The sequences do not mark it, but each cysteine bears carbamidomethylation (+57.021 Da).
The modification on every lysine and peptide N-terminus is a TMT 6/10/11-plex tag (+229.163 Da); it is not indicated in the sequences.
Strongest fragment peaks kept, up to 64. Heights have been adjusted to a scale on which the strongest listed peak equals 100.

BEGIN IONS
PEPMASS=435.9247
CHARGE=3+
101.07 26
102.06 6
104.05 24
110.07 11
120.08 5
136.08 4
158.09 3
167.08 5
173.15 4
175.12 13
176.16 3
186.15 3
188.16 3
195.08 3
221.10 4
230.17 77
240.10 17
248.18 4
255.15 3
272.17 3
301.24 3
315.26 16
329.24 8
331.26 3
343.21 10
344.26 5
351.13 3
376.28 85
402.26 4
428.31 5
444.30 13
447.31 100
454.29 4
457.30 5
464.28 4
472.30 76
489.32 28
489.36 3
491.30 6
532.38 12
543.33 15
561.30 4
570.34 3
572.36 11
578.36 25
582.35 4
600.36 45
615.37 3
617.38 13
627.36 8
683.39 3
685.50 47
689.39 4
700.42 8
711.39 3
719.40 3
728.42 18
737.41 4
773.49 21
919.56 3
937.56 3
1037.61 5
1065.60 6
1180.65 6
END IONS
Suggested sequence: LEQQMAK (confidence 0.98)
Calculated monoisotopic mass: 1304.7528 Da
Error: -0.4 ppm
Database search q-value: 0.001
Taxon: Homo sapiens
Precursor neutral mass: 1304.752 Da
Assigned peaks:
447.31	y2+
376.28	y1+
230.17	tag ion
472.30	b2+
600.36	b3+
101.07	imm. Q
578.36	y3+
104.05	imm. M
728.42	b4+
315.26	a1+
444.30	a2+
572.36	a3+
700.42	a4+
102.06	imm. E
582.35	b3-H2O+
454.29	b2-H2O+
689.39	y4-NH3+
711.39	b4-NH3+

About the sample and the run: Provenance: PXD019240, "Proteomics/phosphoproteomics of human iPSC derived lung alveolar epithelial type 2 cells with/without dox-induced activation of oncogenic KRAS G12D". Derived from Homo sapiens. Sample details: strain: iPSC line with NKX2-1 GFP and SFTPC tdTomato reporters; material: iPSC-derived alveolar epithelial type 2 cells; genotype: doxycycline-inducible KRAS G12D in AAVS1; extract: whole proteome; tmt mix: doxycycline vs vehicle. Digestion of the proteins employed trypsin. These spectra were measured on Q Exactive HF-X. Fragment peaks have been charge-reduced to 1+ wherever their charge could be determined.